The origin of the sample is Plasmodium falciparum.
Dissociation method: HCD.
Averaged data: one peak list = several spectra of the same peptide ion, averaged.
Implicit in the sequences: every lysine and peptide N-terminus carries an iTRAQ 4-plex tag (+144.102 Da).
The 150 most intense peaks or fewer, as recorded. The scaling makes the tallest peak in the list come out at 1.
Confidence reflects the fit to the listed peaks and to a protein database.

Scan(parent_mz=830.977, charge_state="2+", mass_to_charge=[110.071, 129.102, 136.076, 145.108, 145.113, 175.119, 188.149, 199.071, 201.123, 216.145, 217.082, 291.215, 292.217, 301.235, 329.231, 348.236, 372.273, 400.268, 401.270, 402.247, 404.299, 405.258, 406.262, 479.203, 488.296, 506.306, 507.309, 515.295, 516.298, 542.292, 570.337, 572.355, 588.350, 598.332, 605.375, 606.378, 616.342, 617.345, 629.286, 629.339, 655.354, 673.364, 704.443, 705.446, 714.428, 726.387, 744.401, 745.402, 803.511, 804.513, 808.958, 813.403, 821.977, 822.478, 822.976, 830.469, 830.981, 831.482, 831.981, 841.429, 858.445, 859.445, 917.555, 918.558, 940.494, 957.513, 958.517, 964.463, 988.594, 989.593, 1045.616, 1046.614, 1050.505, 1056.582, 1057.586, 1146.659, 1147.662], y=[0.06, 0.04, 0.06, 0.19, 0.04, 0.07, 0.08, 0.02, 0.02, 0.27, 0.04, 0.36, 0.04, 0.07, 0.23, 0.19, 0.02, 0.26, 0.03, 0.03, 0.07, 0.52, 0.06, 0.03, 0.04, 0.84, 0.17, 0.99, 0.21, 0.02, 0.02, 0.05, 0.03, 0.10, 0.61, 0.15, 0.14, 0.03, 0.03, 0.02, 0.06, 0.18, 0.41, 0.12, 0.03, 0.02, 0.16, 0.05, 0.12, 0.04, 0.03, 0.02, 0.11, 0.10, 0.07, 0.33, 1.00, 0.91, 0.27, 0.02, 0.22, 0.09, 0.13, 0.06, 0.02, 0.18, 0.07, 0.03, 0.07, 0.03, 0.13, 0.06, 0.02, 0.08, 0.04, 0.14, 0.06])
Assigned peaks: whole tag (145.108) | a1 (188.149) | int DT-H2O (199.071) | int VT (201.123) | b1 (216.145) | int DT (217.082) | y1 (291.215) | y1 13C (292.217) | a2 (301.235) | b2 (329.231) | y2 (348.236) | a3 (372.273) | b3 (400.268) | b3 13C (401.270) | y3 (405.258) | y3 13C (406.262) | y4-H2O (488.296) | y4 (506.306) | y4 13C (507.309) | b4 (515.295) | b4 13C (516.298) | y5-NH3 (588.350) | b5-H2O (598.332) | y5 (605.375) | y5 13C (606.378) | b5 (616.342) | b5 13C (617.345) | b6-H2O (655.354) | b6 (673.364) | y6 (704.443) | y6 13C (705.446) | b7-H2O (726.387) | b7 (744.401) | b7 13C (745.402) | y7 (803.511) | y7 13C (804.513) | precursor-H2O 2+ (821.977) | precursor-H2O 2+ 13C (822.478) | precursor-H2O 2+ 13C2 (822.976) | precursor 2+ (830.981) | precursor 2+ 13C (831.482) | precursor 2+ 13C2 (831.981) | b8 (858.445) | b8 13C (859.445) | y8 (917.555) | y8 13C (918.558) | b9-NH3 (940.494) | b9 (957.513) | b9 13C (958.517) | y9 (988.594) | y9 13C (989.593) | y10 (1045.616) | y10 13C (1046.614) | b10 (1056.582) | b10 13C (1057.586) | y11 (1146.659) | y11 13C (1147.662)
Hits:
  AIADTGANVVVTGGK, probability 99%
Modified residues: only the fixed ones
Elemental formula: C66[13C]6H125N19[15N]2O23
Theoretical neutral mass: 1659.9399 Da
Cleavages seen: 14 of 14
Order not shown by the fragments: none